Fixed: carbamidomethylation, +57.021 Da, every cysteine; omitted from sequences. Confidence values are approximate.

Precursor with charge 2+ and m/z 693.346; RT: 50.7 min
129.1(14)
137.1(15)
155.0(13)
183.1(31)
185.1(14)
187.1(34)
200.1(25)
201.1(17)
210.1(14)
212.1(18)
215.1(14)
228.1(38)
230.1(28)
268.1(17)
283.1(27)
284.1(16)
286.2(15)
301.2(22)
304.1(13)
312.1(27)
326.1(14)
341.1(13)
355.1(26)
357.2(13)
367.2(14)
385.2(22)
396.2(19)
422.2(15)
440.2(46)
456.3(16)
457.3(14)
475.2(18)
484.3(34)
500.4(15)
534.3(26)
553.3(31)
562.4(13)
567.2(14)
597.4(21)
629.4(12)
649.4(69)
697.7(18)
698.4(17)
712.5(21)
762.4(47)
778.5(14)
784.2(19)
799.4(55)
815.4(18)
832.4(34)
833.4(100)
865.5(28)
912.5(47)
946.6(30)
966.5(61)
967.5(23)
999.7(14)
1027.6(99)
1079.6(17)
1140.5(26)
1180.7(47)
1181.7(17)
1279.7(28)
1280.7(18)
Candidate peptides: {"GSTLDLSDLEAEK[+8.0142]": 0.99}
Elemental formula: C51[13C]6H96N12[15N]2O25; Intensity explained: 25%; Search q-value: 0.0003; Taxon: Homo sapiens; Neutral mass: 1384.677 Da; Residues whose order the peaks leave open: G1-T3, A11-E12
Assignments:
mz,ion
1027.6,y9
799.4,y7
912.5,y8
228.1,b3-H2O
484.3,y4
1140.5,y10
355.1,y3
597.4,y5
712.5,y6
456.3,b5-H2O
137.1,y1-H2O
155.0,y1
341.1,b4-H2O

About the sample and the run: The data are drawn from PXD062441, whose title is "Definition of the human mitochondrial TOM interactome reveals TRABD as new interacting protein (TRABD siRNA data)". Taxon: Homo sapiens. Conditions of this sample: strain: HEK293 Flp-In T-REx; material: whole cell lysate; medium: SILAC DMEM high glucose with 10% dialyzed FBS; time: 72 h after siRNA transfection; silac mix: TRABD siRNA versus non-targeting siRNA. The peptides come from proteins digested with trypsin. Spectra were recorded on Orbitrap Ascend using HCD fragmentation. Expect fragment mass errors of up to 0.5 m/z.